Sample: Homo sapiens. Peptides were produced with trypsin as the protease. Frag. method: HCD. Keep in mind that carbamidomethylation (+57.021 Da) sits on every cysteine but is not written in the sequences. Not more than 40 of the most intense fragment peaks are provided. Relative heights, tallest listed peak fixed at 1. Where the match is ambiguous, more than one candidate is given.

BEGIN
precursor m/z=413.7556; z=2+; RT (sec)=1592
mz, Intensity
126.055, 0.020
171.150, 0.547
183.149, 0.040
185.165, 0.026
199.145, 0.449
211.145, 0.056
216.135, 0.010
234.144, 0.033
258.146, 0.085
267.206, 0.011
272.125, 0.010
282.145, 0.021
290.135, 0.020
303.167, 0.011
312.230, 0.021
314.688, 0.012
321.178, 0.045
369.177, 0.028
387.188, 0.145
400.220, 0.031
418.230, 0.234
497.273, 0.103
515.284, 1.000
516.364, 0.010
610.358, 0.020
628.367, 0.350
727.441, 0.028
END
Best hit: VVIPPSSK (99%)
Formula: C38H67N9O11
Calculated mass: 825.4960 Da
Mass error: +0.8 ppm
Bonds covered: 6 of 7
Protein match: Myocyte-specific enhancer factor 2A (MEF2A, Q02078)
Residues: 275-282
Organism: Homo sapiens
Observed mass: 825.497 Da
Residues the ladder does not order: S7-K8
Annotation: 171.150 a2, 183.149 int. IP-CO, 199.145 b2, 211.145 int. IP, 216.135 y2-H2O, 234.144 y2, 258.146 y5^2+, 272.125 int. PSS, 282.145 int. PPS, 303.167 y3-H2O, 312.230 b3, 314.688 y6^2+, 321.178 y3, 369.177 int. PPSS, 400.220 y4-H2O, 418.230 y4, 497.273 y5-H2O, 515.284 y5, 610.358 y6-H2O, 628.367 y6, 727.441 y7